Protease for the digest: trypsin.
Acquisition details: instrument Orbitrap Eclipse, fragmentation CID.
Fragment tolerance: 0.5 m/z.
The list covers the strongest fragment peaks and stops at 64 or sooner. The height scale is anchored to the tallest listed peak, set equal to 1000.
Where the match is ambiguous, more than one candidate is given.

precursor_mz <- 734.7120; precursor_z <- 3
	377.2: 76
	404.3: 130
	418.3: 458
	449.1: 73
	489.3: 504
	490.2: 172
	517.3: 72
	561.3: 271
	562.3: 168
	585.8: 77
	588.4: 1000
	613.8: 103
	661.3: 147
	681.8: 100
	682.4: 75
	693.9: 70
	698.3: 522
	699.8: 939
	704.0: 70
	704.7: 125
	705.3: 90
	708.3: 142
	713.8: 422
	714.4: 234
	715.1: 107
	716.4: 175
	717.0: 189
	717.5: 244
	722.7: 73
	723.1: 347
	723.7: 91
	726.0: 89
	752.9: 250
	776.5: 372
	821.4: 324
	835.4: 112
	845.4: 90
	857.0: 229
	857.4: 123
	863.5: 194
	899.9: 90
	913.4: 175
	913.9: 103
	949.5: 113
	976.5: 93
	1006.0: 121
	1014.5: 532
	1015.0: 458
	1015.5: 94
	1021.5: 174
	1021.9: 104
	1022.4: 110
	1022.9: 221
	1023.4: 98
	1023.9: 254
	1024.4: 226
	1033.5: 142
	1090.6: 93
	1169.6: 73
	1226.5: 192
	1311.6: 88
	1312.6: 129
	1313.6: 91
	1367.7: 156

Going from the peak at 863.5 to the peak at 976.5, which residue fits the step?
A residue mass of 113.1, that of leucine or isoleucine (L/I), matches the observed gap of 113.0.

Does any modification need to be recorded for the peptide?
Yes. On the peptide: a TMTpro tag on the N-terminus.

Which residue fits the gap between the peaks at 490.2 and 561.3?
That is a gap of 71.1, so it matches alanine (A) (residue mass 71.0).

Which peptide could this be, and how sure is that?
[TMTpro]-VTGVDSLGGYNHHALSDR (confidence 99%)

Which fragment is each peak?
1014.5 [b17++], 698.3 [y6], 418.3 [y7++], 713.8 [y13++], 776.5 [b5], 821.4 [b13++ or y15++], 561.3 [y5], 752.9 [b12++], 857.0 [b14++], 863.5 [b6], 1226.5 [y11], 913.4 [b15++], 490.2 [y4], 1367.7 [b11], 1033.5 [b8], 404.3 [b1], 949.5 [y8], 835.4 [y7], 613.8 [y11++], 1090.6 [b9], 976.5 [b7], 845.4 [b6-H2O], 899.9 [y17++], 377.2 [y3], 1169.6 [y10], 517.3 [b8++]

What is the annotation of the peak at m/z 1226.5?
m/z 1226.5 is assigned as y11, that is, the last 11 residues (GGYNHHALSDR), charge 1+.

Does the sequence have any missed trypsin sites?
It has none.

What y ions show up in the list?
y3, y4, y5, y6, y7, y8, y10, y11, y13 and y17.